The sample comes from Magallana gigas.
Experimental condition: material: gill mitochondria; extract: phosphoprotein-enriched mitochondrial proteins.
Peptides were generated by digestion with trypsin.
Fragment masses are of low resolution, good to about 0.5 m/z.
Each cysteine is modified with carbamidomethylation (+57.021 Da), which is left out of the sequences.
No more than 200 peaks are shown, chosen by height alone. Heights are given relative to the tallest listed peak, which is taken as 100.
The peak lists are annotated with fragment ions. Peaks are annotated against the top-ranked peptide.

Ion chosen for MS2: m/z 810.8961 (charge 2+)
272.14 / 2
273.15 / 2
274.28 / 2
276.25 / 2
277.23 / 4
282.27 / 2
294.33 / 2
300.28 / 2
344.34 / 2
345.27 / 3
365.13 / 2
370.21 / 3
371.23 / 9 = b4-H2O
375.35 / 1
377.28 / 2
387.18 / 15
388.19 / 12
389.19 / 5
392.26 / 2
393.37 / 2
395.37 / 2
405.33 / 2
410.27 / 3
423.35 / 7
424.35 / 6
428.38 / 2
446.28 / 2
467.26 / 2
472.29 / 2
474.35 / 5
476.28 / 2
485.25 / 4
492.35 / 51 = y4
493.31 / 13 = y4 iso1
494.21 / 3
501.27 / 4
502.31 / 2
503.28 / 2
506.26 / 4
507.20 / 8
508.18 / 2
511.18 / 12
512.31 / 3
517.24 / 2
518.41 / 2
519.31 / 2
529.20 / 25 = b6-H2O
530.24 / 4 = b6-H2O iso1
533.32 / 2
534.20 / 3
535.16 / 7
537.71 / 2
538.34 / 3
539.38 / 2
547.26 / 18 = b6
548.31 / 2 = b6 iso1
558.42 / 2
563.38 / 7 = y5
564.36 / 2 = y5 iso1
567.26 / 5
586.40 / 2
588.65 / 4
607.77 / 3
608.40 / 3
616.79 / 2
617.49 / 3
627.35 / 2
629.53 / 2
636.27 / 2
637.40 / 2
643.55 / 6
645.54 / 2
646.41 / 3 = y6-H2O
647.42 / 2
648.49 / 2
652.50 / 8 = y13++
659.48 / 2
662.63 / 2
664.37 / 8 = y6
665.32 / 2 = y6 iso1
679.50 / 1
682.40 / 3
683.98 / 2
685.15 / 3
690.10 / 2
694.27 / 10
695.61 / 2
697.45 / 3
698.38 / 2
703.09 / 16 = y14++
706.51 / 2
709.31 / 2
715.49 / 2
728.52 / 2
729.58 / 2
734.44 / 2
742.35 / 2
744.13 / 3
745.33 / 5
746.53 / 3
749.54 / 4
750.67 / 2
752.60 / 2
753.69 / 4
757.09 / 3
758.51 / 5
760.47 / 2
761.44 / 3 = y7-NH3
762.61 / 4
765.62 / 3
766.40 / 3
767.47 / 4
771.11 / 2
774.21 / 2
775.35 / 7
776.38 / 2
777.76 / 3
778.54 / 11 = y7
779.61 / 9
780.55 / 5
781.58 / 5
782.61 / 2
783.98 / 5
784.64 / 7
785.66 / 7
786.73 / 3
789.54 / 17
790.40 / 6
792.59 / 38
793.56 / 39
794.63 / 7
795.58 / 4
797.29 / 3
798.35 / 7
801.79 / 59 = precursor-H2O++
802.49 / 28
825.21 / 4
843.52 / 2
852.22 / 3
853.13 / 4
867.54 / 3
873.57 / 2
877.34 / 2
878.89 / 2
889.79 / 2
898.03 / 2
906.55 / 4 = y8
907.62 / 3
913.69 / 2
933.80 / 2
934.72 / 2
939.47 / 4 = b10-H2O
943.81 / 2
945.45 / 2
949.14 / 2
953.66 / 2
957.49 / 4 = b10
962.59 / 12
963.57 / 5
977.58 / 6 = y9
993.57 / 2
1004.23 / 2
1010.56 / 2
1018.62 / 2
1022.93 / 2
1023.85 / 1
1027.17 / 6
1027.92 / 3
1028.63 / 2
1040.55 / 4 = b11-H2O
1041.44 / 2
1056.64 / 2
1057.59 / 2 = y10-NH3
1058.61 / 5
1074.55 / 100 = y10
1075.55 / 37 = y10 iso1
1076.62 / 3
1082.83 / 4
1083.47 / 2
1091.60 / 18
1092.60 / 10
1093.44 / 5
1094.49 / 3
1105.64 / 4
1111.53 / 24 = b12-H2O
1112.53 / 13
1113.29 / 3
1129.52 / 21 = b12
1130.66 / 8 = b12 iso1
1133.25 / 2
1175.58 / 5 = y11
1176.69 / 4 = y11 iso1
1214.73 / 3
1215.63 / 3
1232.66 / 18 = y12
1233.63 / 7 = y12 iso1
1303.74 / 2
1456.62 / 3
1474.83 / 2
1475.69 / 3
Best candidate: DTTAGTPAQNTAPTFK
Match probability: 0.99
PTMs: none
Formula: C69H109N19O26
Precursor error: -0.9 ppm
Intensity explained: 42%
Bond coverage: 11 of 15
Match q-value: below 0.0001
Order not shown by the fragments: D1-T2, P13-K16